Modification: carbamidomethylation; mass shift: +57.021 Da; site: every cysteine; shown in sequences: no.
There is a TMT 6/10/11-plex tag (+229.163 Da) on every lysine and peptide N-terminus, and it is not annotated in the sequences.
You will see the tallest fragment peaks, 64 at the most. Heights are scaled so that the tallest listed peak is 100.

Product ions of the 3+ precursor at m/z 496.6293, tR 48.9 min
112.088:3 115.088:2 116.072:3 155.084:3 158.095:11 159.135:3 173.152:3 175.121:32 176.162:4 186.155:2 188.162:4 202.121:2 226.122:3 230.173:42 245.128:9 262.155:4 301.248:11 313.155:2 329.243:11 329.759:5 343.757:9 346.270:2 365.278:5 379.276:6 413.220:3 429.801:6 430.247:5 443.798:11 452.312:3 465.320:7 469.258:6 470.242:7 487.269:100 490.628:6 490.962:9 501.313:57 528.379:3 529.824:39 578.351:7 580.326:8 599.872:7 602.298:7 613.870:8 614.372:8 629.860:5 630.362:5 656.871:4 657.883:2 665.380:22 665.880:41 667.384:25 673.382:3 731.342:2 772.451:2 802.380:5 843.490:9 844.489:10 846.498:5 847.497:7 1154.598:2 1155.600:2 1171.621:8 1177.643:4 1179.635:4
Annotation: y5 at 487.269, b5^2 at 501.313, whole tag at 230.173, b6^2 at 529.824, y1 at 175.121, b4^2 at 443.798, y1-17 at 158.095, b1 at 329.243, a1 at 301.248, y2-17 at 245.128, parent-18^3 M+1 at 490.962, b2^2 at 343.757, b8^2 M+1 at 614.372, b8^2 at 613.870, y9^2 at 580.326, b7^2 at 578.351, y6 at 602.298, y5-17 at 470.242, b3^2 at 379.276, parent-18^3 at 490.628, y5-18 at 469.258, y4 at 430.247, y8 at 802.380, y2 at 262.155, int. KAED at 673.382, int. GP at 155.084, y4-17 at 413.220, immonium R-17 at 112.088, int. GPA at 226.122, y7 at 731.342, int. GPAS at 313.155
Peptide call: VKAEDGPASR
Reliability: confident
Elemental formula: C58[13C]8H112N16[15N]2O20 | Share of listed intensity explained: 67% | Cleavages seen: 9 of 9 | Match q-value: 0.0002 | From protein: Carbon monoxide dehydrogenase (Dhaf_2798, B8FXA3) | Residues: 78-87 | Organism: Desulfitobacterium hafniense | Neutral mass: 1486.866 Da

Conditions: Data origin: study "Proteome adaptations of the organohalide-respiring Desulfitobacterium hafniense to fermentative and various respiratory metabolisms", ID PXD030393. Sampled organism(s): Desulfitobacterium hafniense DCB-2. The sample: strain: DCB-2; material: cells; extract: OFF-Gel peptide fraction; fraction: 07. Proteins were subjected to digestion with trypsin. Instrument: Orbitrap Fusion Lumos; fragmentation: HCD.